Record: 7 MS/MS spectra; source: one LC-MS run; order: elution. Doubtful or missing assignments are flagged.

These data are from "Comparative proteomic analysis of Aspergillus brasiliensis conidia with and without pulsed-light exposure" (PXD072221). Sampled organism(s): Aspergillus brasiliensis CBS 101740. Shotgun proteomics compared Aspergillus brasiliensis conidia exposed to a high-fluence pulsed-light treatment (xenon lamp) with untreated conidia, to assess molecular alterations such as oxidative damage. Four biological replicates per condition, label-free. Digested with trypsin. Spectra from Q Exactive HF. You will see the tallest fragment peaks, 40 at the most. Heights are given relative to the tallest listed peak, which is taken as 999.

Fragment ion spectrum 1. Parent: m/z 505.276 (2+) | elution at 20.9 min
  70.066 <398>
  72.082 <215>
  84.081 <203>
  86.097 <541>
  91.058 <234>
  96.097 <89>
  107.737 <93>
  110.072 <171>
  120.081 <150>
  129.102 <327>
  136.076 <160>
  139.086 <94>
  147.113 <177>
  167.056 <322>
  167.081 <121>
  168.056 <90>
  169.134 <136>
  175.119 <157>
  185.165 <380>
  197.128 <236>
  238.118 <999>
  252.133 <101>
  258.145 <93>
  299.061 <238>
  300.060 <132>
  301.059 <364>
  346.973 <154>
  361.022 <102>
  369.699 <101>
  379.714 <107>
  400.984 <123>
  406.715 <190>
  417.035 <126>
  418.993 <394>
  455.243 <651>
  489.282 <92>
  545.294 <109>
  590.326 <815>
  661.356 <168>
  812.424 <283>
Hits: unknown
Neutral mass: 1008.537 Da

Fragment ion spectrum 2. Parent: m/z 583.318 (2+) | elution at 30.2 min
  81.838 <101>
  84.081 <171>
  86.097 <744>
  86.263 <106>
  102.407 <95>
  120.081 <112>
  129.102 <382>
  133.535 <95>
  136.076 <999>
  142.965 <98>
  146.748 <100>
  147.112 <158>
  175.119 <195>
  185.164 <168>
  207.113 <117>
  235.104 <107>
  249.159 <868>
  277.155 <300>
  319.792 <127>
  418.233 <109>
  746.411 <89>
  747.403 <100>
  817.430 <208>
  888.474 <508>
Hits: no confident match
Neutral mass: 1164.621 Da

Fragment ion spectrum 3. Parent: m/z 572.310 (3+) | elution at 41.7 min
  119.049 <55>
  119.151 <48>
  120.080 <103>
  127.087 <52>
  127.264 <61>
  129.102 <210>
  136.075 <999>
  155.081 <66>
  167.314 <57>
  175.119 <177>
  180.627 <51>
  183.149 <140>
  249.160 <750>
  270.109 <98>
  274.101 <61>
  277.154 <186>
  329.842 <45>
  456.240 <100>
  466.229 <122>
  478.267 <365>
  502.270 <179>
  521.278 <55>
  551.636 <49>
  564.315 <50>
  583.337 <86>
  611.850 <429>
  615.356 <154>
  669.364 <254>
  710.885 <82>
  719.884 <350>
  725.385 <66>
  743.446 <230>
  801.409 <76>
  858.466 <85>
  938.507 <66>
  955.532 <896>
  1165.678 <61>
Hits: unknown
Neutral mass: 1713.908 Da

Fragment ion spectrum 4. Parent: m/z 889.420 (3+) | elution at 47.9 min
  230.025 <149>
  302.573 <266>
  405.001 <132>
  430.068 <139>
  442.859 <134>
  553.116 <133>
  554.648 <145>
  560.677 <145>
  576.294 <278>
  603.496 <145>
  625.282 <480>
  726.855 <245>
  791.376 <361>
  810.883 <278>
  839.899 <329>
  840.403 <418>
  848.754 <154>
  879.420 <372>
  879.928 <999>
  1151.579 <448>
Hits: no reliable match
Neutral mass: 2665.238 Da

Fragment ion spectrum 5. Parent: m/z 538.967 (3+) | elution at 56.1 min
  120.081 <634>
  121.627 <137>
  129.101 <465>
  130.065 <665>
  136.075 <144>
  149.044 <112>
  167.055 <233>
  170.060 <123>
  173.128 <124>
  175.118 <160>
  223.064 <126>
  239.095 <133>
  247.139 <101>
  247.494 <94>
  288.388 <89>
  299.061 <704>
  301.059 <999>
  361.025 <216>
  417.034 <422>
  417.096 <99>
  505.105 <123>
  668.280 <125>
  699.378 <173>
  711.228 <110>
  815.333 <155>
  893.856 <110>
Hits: unknown
Neutral mass: 1613.879 Da

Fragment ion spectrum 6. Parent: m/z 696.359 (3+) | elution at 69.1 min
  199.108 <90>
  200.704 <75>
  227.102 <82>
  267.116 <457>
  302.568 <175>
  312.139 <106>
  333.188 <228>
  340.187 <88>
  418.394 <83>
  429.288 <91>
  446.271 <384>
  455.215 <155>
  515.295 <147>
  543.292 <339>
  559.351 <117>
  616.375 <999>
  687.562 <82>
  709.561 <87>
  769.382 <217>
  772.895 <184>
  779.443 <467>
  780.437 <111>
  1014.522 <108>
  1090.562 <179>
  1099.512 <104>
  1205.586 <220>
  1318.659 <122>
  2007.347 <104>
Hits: no reliable match
Neutral mass: 2086.055 Da

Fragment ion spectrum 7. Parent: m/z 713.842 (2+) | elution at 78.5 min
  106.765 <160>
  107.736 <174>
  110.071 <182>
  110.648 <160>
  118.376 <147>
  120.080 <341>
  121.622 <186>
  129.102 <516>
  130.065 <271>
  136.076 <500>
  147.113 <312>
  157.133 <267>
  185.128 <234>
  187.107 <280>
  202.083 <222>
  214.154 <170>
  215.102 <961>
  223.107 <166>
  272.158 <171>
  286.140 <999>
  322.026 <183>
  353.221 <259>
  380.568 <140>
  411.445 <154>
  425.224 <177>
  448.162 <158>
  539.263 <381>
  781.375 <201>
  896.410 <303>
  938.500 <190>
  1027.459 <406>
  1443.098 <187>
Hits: not identified
Neutral mass: 1425.669 Da